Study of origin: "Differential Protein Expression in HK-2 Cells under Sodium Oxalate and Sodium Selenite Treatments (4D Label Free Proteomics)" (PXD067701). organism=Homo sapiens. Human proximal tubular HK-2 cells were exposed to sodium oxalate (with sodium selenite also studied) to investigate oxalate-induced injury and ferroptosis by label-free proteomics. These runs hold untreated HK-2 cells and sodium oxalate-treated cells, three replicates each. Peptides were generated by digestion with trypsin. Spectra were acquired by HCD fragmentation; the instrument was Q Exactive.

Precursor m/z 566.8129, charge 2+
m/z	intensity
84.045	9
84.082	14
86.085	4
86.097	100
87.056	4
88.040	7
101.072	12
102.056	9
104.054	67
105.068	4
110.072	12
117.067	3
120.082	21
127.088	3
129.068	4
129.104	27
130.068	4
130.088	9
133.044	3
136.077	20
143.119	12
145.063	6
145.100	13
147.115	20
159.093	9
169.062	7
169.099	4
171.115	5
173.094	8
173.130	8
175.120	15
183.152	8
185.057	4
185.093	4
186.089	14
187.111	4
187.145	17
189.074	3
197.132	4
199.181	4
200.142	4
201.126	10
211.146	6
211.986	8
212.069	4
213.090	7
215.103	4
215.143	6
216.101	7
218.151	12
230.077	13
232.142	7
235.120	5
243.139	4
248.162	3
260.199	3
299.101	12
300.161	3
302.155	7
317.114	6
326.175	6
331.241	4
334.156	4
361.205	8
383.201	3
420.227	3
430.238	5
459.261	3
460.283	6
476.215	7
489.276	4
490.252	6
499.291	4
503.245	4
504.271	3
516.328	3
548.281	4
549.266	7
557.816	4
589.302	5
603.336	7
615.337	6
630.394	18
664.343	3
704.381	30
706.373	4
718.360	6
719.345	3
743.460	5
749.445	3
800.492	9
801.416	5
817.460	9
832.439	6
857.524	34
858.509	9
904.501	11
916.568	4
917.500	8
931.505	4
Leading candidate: SGMGGLGLEIAK 0.99
PTMs: none
Formula: C48H85N13O16S
Monoisotopic mass: 1131.5958 Da
Precursor mass error: +13.6 ppm
Explained intensity: 41%
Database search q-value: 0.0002
From protein: Ubiquitin-like modifier-activating enzyme 6 (UBA6, A0AVT1)
Taxon: Homo sapiens
Observed mass: 1131.611 Da
Order taken from the database: S1-G2, G7-L8
Peak assignments: 86.097: Imm-L/I | 104.054: Imm-M | 857.524: y9 | 129.104: y1-H2O | 147.115: y1 | 630.394: y6 | 84.082: Imm-K-NH3 | 218.151: y2 | 201.126: y2-NH3 | 84.045: Imm-E-H2O | 102.056: Imm-E | 800.492: y8 | 130.088: y1-NH3 | 460.283: y4 | 145.063: b2 | 743.460: y7 | 200.142: y2-H2O | 331.241: y3 | 557.816: parent-H2O++ | 503.245: b6 | 117.067: a2 | 300.161: internal GLE